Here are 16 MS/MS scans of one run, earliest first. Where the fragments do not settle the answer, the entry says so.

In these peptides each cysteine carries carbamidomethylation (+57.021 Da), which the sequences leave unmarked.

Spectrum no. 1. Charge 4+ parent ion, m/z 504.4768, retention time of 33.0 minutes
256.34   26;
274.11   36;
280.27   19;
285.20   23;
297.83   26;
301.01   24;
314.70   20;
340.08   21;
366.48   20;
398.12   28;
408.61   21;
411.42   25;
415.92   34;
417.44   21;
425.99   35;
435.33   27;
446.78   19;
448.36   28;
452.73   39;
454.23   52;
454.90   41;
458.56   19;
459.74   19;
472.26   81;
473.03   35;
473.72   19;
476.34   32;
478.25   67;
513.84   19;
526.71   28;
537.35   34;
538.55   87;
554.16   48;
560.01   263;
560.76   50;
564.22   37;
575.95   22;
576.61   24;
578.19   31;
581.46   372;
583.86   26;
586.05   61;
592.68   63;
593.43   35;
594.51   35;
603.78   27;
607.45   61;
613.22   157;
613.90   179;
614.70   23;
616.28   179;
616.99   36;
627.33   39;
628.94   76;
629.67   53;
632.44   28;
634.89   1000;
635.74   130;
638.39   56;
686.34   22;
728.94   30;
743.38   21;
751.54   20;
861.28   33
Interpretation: LCERGEASKEDIDM[Oxidation]AM[Oxidation]K
Confidence in the match: 95%
Alternatives: none close
Marked peaks: 538.55 -> y14^3 | 634.89 -> y16^3 | 274.11 -> b2 | 616.28 -> b5

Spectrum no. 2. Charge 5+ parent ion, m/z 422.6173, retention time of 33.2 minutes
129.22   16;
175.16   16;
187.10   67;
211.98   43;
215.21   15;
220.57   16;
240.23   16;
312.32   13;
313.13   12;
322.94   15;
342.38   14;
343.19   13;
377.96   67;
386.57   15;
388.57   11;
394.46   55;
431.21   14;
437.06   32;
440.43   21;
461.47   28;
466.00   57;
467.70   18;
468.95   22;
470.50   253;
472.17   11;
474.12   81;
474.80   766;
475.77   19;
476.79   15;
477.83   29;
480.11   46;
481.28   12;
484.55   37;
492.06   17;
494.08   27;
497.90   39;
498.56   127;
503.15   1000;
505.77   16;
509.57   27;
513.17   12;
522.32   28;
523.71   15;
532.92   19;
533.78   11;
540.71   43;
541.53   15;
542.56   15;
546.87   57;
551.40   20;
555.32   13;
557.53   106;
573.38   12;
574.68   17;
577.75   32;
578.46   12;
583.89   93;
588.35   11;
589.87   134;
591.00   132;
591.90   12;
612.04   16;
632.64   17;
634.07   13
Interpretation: TLKEEAEKPEEAAKDQHR
Confidence in the match: 99%
Alternatives: none close
Marked peaks: 440.43 -> y3 | 477.83 -> y8^2 | 589.87 -> y15^3 | 557.53 -> b15^3 | 474.12 -> y12-H2O^3 | 583.89 -> y15-H2O^3 | 187.10 -> a2

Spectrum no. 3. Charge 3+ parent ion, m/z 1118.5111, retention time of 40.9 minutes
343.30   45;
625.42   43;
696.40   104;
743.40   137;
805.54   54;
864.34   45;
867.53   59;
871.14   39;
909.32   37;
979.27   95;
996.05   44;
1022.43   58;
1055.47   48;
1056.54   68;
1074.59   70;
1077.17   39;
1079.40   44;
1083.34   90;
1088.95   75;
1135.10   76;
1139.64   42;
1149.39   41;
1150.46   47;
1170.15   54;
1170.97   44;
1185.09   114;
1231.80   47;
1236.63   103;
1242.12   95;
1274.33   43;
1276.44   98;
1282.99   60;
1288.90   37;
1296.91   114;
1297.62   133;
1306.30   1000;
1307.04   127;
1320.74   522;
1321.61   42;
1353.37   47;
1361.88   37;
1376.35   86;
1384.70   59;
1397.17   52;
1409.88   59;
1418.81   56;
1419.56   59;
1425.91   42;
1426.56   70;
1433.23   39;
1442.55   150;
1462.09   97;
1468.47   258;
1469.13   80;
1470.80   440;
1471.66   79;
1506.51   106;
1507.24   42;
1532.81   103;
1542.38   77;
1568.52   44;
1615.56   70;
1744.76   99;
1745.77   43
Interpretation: ATVAAGDQPADAEM[Oxidation]RDEPKNDVAGGQPQVEAEA
Confidence in the match: 99%
Alternatives: none close
Marked peaks: 743.40 -> y7 | 1056.54 -> y11 | 805.54 -> y16^2 | 1236.63 -> y23^2 | 1320.74 -> y25^2 | 1442.55 -> y27^2 | 1470.80 -> y28^2 | 1506.51 -> y29^2 | 343.30 -> b4 | 1615.56 -> b16 | 1744.76 -> b17 | 1185.09 -> b23^2 | 1242.12 -> b25^2 | 1306.30 -> b26^2 | 1418.81 -> b28^2 | 1468.47 -> b29^2 | 1568.52 -> b31^2 | 1170.15 -> y22-H2O^2 | 1433.23 -> y27-H2O^2 | 696.40 -> b8-H2O | 979.27 -> b29^3 or b11-H2O | 1462.09 -> y28-NH3^2 or y28-H2O^2 | 1532.81 -> b30^2 or y30-H2O^2 | 1745.77 -> b17 iso1

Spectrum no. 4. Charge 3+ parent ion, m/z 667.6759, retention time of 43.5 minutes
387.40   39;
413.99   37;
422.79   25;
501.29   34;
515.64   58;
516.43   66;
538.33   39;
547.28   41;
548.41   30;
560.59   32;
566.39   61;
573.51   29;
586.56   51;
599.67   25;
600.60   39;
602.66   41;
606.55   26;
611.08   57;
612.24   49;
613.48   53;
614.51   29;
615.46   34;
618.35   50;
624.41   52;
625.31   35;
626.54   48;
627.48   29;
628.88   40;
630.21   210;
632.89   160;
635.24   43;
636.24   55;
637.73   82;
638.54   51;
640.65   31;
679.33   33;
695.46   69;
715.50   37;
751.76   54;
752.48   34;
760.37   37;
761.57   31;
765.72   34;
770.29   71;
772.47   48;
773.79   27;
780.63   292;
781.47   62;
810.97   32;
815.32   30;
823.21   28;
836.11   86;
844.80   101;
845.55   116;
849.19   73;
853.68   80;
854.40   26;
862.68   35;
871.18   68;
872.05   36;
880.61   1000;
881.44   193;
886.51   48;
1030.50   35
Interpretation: LKAEGLDEDGEEEAKLVR
Confidence in the match: 99%
Alternatives: none close
Marked peaks: 387.40 -> y3 | 515.64 -> y4 | 586.56 -> y5 | 844.80 -> y7 | 637.73 -> y11^2 | 780.63 -> y14^2 | 880.61 -> y16^2 | 630.21 -> y17^3 | 836.11 -> y15-H2O^2

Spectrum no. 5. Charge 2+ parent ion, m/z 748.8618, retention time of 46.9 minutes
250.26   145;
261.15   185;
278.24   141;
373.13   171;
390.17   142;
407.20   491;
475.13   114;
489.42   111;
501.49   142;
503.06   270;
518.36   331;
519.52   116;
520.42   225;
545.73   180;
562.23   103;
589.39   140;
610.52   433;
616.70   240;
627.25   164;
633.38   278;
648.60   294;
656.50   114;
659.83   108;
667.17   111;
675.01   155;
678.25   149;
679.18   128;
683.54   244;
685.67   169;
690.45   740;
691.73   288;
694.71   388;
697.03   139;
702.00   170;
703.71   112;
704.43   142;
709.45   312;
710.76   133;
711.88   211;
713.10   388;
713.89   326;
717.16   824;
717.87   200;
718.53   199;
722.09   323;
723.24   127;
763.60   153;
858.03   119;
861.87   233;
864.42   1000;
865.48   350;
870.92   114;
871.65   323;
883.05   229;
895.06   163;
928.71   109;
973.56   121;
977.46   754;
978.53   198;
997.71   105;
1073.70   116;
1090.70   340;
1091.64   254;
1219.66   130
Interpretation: QEMELAM[Oxidation]KMLEK
Confidence in the match: 35%
Alternatives: QEM[Oxidation]ELAMKMLEK (prob. 5%)
Localization is not certain.
Marked peaks for the leading candidate: 520.42 -> y4 | 648.60 -> y5 | 518.36 -> b4 | 977.46 -> b8 | 519.52 -> b4 iso1 | 978.53 -> b8 iso1

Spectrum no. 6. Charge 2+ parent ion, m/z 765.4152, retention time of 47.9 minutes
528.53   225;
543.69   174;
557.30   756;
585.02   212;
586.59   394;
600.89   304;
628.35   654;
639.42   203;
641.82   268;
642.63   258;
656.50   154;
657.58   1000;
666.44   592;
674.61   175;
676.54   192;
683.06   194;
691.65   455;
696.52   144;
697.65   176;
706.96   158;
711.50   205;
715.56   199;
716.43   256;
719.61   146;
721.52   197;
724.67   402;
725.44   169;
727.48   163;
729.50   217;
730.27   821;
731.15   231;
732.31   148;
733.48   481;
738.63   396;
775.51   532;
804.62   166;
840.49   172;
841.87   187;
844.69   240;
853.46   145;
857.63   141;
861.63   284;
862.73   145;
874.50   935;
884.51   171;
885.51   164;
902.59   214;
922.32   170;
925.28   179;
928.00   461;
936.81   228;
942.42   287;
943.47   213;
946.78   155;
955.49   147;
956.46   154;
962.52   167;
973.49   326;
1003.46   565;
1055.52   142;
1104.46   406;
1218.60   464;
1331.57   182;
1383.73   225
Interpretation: VVLNTEVM[Oxidation]APEAIK
Confidence in the match: 99%
Alternatives: none close
Marked peaks: 557.30 -> y5 | 628.35 -> y6 | 775.51 -> y7 | 874.50 -> y8 | 1003.46 -> y9 | 1104.46 -> y10 | 1218.60 -> y11 | 1331.57 -> y12 | 666.44 -> y12^2 | 902.59 -> b8 | 973.49 -> b9 | 1383.73 -> b13 | 639.42 -> b6-NH3 | 884.51 -> b8-H2O | 955.49 -> b9-H2O | 956.46 -> b9-NH3

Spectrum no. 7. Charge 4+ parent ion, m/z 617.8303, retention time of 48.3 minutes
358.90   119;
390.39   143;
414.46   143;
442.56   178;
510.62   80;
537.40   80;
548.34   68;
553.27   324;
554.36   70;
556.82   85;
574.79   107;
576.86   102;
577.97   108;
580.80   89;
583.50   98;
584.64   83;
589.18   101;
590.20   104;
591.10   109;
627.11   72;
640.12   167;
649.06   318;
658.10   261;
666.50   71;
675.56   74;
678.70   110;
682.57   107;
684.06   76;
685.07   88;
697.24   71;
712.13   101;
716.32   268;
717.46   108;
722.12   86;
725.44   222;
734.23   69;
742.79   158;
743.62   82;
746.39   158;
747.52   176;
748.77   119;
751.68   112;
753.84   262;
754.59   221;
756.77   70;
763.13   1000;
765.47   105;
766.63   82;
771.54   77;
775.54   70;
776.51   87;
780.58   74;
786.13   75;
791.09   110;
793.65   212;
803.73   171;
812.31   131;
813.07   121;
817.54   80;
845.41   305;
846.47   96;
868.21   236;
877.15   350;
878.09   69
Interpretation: IRLEAYHTQTTPLVEYYSKR
Confidence in the match: 99%
Alternatives: none close
Marked peaks: 553.27 -> y4 | 716.32 -> y5 | 845.41 -> y6 | 577.97 -> y9^2 | 742.79 -> y12^2 | 793.65 -> y13^2 | 746.39 -> b6 | 556.82 -> b9^2 | 658.10 -> b11^2 | 763.13 -> b13^2 | 877.15 -> b15^2 | 649.06 -> b11-H2O^2 | 554.36 -> y4 iso1 | 717.46 -> y5 iso1 | 846.47 -> y6 iso1

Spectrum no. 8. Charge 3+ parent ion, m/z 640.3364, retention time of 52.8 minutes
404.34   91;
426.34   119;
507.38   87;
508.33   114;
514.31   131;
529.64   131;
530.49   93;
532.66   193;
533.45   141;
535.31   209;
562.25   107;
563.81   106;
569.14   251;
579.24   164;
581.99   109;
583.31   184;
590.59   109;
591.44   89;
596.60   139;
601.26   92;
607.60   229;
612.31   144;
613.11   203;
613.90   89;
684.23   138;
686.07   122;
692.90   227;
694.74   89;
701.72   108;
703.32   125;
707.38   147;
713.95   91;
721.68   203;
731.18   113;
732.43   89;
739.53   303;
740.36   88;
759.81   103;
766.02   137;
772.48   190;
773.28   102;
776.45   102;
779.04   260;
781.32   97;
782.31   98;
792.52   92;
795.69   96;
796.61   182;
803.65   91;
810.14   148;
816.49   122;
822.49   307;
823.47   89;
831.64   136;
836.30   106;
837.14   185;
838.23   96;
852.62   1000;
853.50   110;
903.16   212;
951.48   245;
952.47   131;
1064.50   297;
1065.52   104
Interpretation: HFHIPTM[Oxidation]ENGPQLILR
Confidence in the match: 90%
Alternatives: none close
Marked peaks: 514.31 -> y4 | 739.53 -> y6 | 796.61 -> y7 | 692.90 -> y12^2 | 535.31 -> b4 | 562.25 -> b9^2 | 703.32 -> b12^2 | 759.81 -> b13^2 | 816.49 -> b14^2 | 740.36 -> y6 iso1

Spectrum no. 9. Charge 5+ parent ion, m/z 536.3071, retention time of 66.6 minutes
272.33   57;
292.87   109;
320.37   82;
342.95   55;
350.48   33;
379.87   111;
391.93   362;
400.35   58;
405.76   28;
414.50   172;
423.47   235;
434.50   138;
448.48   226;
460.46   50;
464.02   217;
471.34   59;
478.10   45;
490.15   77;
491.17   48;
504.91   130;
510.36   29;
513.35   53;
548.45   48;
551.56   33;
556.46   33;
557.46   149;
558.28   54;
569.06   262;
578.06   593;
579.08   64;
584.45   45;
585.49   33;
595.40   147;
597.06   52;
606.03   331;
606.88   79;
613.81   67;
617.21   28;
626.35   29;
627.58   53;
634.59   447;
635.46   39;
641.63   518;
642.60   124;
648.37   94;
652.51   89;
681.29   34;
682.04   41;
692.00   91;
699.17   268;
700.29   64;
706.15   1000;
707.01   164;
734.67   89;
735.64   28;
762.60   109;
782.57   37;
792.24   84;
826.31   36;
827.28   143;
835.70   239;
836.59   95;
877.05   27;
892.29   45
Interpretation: IIRFHDIISDAEIEVVKDLAKPR
Confidence in the match: 99%
Alternatives: none close
Marked peaks: 400.35 -> y3 | 471.34 -> y4 | 584.45 -> y5 | 292.87 -> y5^2 | 414.50 -> y7^2 | 464.02 -> y8^2 | 578.06 -> y10^2 | 634.59 -> y11^2 | 423.47 -> y11^3 | 734.67 -> y13^2 | 792.24 -> y14^2 | 835.70 -> y15^2 | 557.46 -> y15^3 | 595.40 -> y16^3 | 782.57 -> b6 | 391.93 -> b6^2 | 448.48 -> b7^2 | 504.91 -> b8^2 | 606.03 -> b10^2 | 641.63 -> b11^2 | 706.15 -> b12^2 | 762.60 -> b13^2 | 699.17 -> y12^2 or y6 | 827.28 -> b14^2 or y7

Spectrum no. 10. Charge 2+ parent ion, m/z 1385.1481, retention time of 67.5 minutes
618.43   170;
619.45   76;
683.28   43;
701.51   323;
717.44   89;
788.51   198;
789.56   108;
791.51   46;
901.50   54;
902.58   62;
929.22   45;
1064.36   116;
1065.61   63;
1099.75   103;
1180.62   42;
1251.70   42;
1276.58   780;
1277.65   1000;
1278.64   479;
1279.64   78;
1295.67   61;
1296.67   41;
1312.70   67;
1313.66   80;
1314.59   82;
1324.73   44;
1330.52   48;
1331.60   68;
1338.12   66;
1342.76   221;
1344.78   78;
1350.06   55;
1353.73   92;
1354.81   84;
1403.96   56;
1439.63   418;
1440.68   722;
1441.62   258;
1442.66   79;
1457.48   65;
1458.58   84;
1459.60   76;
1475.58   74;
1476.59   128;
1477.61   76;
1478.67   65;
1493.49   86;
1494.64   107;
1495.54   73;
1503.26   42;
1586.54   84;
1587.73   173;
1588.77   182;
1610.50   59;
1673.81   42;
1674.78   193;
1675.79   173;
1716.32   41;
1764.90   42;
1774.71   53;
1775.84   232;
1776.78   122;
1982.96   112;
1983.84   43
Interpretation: STVSLTCM[Oxidation]VTSFYPDYIAVEWQR
Confidence in the match: 90%
Alternatives: none close
Marked peaks: 618.43 -> y4 | 717.44 -> y5 | 788.51 -> y6 | 901.50 -> y7 | 1064.36 -> y8 | 1276.58 -> y10 | 1439.63 -> y11 | 1586.54 -> y12 | 1673.81 -> y13 | 1774.71 -> y14 | 1330.52 -> b12 | 1493.49 -> b13 | 1312.70 -> b12-H2O | 1475.58 -> b13-H2O | 619.45 -> y4 iso1 | 789.56 -> y6 iso1

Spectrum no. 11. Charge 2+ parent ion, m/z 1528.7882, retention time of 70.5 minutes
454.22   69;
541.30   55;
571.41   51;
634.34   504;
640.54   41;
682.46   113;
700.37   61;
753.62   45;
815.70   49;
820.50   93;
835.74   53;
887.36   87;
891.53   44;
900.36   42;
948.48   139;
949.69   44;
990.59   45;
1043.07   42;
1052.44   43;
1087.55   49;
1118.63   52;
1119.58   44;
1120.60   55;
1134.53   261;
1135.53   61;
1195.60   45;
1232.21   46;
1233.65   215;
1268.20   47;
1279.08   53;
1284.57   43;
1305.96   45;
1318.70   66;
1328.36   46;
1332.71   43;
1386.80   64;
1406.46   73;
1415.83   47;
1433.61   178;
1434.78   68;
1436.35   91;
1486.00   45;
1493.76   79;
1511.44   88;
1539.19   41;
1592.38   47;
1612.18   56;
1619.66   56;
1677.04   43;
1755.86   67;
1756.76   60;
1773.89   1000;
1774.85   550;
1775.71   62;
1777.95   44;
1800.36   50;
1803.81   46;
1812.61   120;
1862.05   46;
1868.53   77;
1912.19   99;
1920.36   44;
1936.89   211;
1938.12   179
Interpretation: ATLVCLISDFYPGSVTVVWKADGSTITR
Confidence in the match: 90%
Alternatives: none close
Marked peaks: 634.34 -> y6 | 820.50 -> y8 | 948.48 -> y9 | 1134.53 -> y10 | 1233.65 -> y11 | 1332.71 -> y12 | 1433.61 -> y13 | 1773.89 -> y17 | 887.36 -> y17^2 | 1936.89 -> y18 | 1120.60 -> b10 | 1755.86 -> y17-H2O | 1135.53 -> y10 iso1 | 1434.78 -> y13 iso1 | 1756.76 -> y17-H2O iso1 | 1774.85 -> y17 iso1

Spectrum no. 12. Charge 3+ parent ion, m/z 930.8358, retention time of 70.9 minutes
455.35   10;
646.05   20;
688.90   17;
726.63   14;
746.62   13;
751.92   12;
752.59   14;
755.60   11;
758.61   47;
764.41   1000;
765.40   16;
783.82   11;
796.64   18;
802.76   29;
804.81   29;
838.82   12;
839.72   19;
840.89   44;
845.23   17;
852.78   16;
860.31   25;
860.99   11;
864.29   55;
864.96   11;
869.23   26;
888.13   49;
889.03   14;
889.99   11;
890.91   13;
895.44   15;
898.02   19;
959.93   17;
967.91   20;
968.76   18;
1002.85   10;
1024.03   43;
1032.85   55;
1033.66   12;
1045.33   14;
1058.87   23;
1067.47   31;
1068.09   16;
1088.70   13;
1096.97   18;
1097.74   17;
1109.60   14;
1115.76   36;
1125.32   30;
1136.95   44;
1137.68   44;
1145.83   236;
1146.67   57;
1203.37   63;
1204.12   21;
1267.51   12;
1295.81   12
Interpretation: EAGQDPEEVVEVFLQALRAPRPALR
Confidence in the match: 90%
Alternatives: none close
Marked peaks: 804.81 -> y14^2 | 869.23 -> y15^2 | 646.05 -> y17^3 | 1145.83 -> y20^2 | 764.41 -> y20^3 | 1203.37 -> y21^2 | 802.76 -> y21^3 | 864.29 -> y23^3 | 888.13 -> y24^3

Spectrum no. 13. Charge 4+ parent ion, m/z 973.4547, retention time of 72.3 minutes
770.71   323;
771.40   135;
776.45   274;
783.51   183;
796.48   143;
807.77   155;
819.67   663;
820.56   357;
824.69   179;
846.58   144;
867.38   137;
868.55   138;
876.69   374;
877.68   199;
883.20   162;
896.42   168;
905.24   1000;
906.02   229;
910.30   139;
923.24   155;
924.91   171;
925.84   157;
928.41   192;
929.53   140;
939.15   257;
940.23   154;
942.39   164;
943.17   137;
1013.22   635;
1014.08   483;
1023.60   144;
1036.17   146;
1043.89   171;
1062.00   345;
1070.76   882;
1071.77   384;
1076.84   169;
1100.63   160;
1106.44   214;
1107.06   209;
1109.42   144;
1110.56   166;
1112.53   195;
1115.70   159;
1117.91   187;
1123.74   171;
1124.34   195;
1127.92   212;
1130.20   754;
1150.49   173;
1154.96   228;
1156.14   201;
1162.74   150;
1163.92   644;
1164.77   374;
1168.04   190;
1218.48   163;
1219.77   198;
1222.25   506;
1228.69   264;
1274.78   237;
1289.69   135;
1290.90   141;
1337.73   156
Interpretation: DLYLASVFHATAFEWDTDGNPFDQDIYGREELR
Confidence in the match: 90%
Alternatives: none close
Marked peaks: 1150.49 -> y9 | 1013.22 -> y17^2 | 1163.92 -> y19^2 | 1218.48 -> b11 | 1289.69 -> b12 | 783.51 -> b14^2 | 876.69 -> b15^2 or y14^2 | 1070.76 -> y18^2 or b19^2

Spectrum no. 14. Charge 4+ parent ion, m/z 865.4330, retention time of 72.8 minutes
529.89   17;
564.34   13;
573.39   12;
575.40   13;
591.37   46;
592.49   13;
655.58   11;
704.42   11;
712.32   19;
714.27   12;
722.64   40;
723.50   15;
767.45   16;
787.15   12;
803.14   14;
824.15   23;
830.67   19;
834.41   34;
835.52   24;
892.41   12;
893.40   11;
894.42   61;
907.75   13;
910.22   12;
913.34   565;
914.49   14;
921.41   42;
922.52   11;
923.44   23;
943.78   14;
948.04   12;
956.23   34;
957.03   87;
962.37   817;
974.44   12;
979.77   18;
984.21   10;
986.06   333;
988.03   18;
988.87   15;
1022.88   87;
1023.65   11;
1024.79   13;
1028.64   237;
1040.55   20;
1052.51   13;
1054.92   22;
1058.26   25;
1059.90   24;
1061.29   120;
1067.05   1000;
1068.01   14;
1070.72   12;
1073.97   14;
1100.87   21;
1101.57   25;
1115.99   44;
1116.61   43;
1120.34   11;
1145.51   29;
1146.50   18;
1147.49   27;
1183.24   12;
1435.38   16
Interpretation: LFDQAFGLPRLPEEWSQWLSHSGWPGYVR
Confidence in the match: 99%
Alternatives: none close
Marked peaks: 591.37 -> y5 | 834.41 -> y7 | 921.41 -> y8 | 923.44 -> y15^2 | 824.15 -> y20^3 | 894.42 -> y22^3 | 913.34 -> y23^3 | 962.37 -> y24^3 | 986.06 -> y25^3 | 1028.64 -> y26^3 | 1067.05 -> y27^3 | 1115.99 -> y28^3 | 957.03 -> b24^3 | 1022.88 -> y26-H2O^3 or y26-NH3^3 | 1061.29 -> y27-NH3^3 or y27-H2O^3 | 592.49 -> y5 iso1 | 922.52 -> y8 iso1

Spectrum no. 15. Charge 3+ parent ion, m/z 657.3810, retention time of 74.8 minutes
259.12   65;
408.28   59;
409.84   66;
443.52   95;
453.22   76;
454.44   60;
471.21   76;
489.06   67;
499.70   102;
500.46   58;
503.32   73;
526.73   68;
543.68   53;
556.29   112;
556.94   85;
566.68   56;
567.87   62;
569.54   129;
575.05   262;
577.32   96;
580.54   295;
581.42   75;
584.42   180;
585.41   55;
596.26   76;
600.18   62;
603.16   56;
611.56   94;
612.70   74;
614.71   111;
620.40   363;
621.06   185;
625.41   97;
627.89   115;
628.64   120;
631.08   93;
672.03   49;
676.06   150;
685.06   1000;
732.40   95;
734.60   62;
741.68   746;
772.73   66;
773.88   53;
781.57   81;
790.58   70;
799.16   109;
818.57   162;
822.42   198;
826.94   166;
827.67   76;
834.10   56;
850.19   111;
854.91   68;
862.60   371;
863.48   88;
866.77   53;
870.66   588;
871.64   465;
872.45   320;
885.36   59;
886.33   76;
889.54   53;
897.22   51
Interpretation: ETSGNLEQLLLAVVKSIR
Confidence in the match: 99%
Alternatives: none close
Marked peaks: 503.32 -> y4 | 443.52 -> y8^2 | 499.70 -> y9^2 | 556.29 -> y10^2 | 620.40 -> y11^2 | 741.68 -> y13^2 | 826.94 -> y15^2 | 870.66 -> y16^2 | 614.71 -> y17^3 | 734.60 -> b14^2 | 611.56 -> y11-H2O^2 | 471.21 -> b5-H2O | 584.42 -> y5-H2O or b6-H2O | 676.06 -> b13-H2O^2 or y12-H2O^2 | 685.06 -> y12^2 or b13^2

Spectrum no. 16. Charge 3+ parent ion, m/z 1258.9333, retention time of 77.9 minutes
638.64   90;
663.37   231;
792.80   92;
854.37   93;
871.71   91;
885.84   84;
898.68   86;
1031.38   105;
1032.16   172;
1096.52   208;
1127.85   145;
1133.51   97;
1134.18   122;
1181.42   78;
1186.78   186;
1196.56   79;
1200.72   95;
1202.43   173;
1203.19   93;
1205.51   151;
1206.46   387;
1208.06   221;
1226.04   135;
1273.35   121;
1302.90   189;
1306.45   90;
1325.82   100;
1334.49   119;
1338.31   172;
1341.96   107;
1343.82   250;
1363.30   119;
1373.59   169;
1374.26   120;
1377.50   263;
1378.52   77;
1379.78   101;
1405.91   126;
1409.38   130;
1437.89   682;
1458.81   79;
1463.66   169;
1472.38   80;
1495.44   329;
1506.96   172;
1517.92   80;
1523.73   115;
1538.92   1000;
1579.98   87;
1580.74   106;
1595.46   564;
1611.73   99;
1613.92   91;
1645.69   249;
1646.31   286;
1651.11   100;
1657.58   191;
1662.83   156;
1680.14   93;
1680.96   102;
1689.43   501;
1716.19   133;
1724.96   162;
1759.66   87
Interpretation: TGPAASTLSDGAAAEALVESSEVAVIGFFKDM[Oxidation]ESDSAK
Confidence in the match: 90%
Alternatives: none close
Marked peaks: 1377.50 -> y12 | 1759.66 -> y16 | 1032.16 -> y19^2 | 1096.52 -> y20^2 | 1202.43 -> y22^2 | 1302.90 -> y24^2 | 1338.31 -> y25^2 | 1373.59 -> y26^2 | 1409.38 -> y27^2 | 1437.89 -> y28^2 | 1495.44 -> y29^2 | 1538.92 -> y30^2 | 1595.46 -> y31^2 | 1645.69 -> y32^2 | 1689.43 -> y33^2 | 1724.96 -> y34^2 | 1206.46 -> y36^3 | 1134.18 -> b25-H2O^2 | 1378.52 -> y12 iso1

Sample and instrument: The sample was prepared from Bos taurus. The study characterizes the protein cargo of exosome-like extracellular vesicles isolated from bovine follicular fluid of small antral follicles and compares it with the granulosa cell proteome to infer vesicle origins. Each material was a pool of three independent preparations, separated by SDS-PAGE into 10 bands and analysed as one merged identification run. The sample: material: granulosa cells; setting: small antral follicles 3-6 mm; extract: SDS-PAGE 10 bands, in-gel trypsin digest. Digestion was done with trypsin. The instrument used was LTQ Orbitrap Velos. The fragment scans are low resolution (about ±0.5 m/z).